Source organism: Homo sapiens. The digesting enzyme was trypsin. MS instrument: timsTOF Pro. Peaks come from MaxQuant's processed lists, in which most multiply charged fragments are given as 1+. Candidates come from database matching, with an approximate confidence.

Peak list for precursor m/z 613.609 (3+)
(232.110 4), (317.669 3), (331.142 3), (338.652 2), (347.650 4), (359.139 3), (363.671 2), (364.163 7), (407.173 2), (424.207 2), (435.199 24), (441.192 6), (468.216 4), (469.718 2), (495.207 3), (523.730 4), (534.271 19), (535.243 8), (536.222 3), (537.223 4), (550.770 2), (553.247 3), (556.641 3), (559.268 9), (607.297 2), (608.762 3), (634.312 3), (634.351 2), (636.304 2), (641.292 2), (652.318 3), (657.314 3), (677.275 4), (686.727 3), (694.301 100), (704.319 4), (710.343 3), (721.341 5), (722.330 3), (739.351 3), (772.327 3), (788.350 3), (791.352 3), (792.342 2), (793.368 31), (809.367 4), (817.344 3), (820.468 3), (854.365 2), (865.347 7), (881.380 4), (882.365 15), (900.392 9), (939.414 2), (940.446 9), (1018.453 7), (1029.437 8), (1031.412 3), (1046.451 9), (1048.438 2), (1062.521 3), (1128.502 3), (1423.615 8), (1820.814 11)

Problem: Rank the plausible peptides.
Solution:
* QTWHVSC[Carbamidomethyl]FVC[Carbamidomethyl]VAC[Carbamidomethyl]GK: 0.99

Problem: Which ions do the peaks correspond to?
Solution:
internal C[Carbamidomethyl]VA: 331.142
y6^2: 347.650
y3: 364.163
internal C[Carbamidomethyl]FV: 407.173
y4: 435.199
b7-H2O^2: 441.192
b8^2: 523.730
y5: 534.271
b4-H2O: 535.243
b4-NH3: 536.222
b4: 553.247
b5-H2O: 634.312
b5: 652.318
y6-NH3: 677.275
y6: 694.301
b6-H2O: 721.341
b6-NH3: 722.330
b6: 739.351
y7: 793.368
b7-H2O: 881.380
b7-NH3: 882.365
y8: 940.446
a8: 1018.453
b8-NH3: 1029.437
b8: 1046.451
b9-NH3: 1128.502
y12: 1423.615

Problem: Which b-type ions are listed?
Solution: b4, b5, b6 and b8.

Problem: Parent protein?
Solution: PDZ and LIM domain protein 5 (PDLIM5, Q96HC4), residues 496 to 510.

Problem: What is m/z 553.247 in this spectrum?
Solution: That's b4 at m/z 553.247, in other words the first 4 residues (QTWH), charge 1+.

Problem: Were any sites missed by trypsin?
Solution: No, none.